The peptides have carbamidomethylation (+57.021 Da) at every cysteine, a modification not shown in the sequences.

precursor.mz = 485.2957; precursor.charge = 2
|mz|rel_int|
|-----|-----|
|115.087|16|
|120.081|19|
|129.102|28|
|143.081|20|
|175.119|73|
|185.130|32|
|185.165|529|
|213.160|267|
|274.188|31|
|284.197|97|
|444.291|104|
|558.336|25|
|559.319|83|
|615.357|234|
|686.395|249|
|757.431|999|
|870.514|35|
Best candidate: VIAAGANVVR
ID confidence: 99%
Precursor error: +0.1 ppm
Intensity explained: 92%
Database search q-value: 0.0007
From protein: Pyruvate kinase II (pykA, P21599)
Residues: 27-36
Organism: Escherichia coli
Observed mass: 968.577 Da
Order taken from the database: A6-V8
Explained peaks:
115.087 → internal AA-CO
143.081 → internal AA
175.119 → y1
185.130 → internal IA
185.165 → a2
213.160 → b2
274.188 → y2
284.197 → b3
558.336 → y5
615.357 → y6
686.395 → y7
757.431 → y8
870.514 → y9

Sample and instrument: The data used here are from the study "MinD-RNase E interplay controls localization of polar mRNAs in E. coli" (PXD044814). Organism: Escherichia coli. Recorded for this sample: strain: chi1488 (minicell-producing); material: minicells (cell poles); extract: anti-GFP pull-down of MS2-GFP-bound RNA, on-bead tryptic digest. Protein cleavage by trypsin. The instrument in this experiment was Q Exactive Plus. Processing: isotope clusters collapsed and converted to charge 1; other peaks left as measured.